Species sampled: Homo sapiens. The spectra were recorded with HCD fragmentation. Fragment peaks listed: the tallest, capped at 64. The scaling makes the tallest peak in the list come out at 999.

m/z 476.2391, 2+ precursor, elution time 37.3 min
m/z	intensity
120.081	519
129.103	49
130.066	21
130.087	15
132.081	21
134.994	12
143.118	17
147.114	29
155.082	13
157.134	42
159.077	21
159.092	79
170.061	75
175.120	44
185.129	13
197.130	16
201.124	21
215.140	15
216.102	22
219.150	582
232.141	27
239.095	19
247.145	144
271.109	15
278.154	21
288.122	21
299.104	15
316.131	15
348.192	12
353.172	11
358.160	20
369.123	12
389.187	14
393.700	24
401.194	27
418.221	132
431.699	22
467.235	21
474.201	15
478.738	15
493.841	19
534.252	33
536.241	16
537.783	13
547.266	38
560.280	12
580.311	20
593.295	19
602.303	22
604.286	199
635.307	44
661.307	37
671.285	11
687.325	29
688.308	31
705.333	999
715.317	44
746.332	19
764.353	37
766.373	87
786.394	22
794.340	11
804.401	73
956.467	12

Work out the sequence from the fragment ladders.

The 2+ precursor ion, m/z 476.2391, has neutral mass 950.464 Da.

y-ion series, C-terminus onward, starting at 19.018 (water plus a proton):
y1 175.120: +156.102 = R
y2 232.141: +57.021 = G
y3 418.221: +186.080 = W
y4 547.266: +129.045 = E
y5 604.286: +57.020 = G
y6 705.333: +101.047 = T
y7 804.401: +99.068 = V
Last y ion to whole peptide (MH+): 147.07 = F

The b ladder begins at 1.007 (a proton) and is read from the N-terminus:
b2 247.145: +246.138 = a gap, perhaps F + V
b3 348.192: +101.047 = T
b(n) 534.252: +186.060 = a gap, perhaps W, or A + D, or E + G
Final b -> MH+ less water: 399.21 = a gap that this step does not resolve

The peptide in the match is FVTGEWGR, at 950.461 Da by calculation.

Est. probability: 0.99
Explained peaks:
| m/z | ion |
|---|---|
| 175.120 | y1+ |
| 232.141 | y2+ |
| 418.221 | y3+ |
| 547.266 | y4+ |
| 604.286 | y5+ |
| 705.333 | y6+ |
| 353.172 | y6++ |
| 804.401 | y7+ |
| 247.145 | b2+ |
| 348.192 | b3+ |
| 534.252 | b5+ |
| 401.194 | y3-NH3+ |
| 687.325 | y6-H2O+ |
| 688.308 | y6-NH3+ |
| 786.394 | y7-H2O+ |
| 393.700 | y7-H2O++ |
| 219.150 | a2+ |
| 467.235 | prec-H2O++ |
| 159.077 | internal TG |
| 201.124 | internal VT |
| 288.122 | internal TGE |
| 316.131 | internal EW |
| 474.201 | internal TGEW |
| 120.081 | Imm-F |
| 159.092 | Imm-W |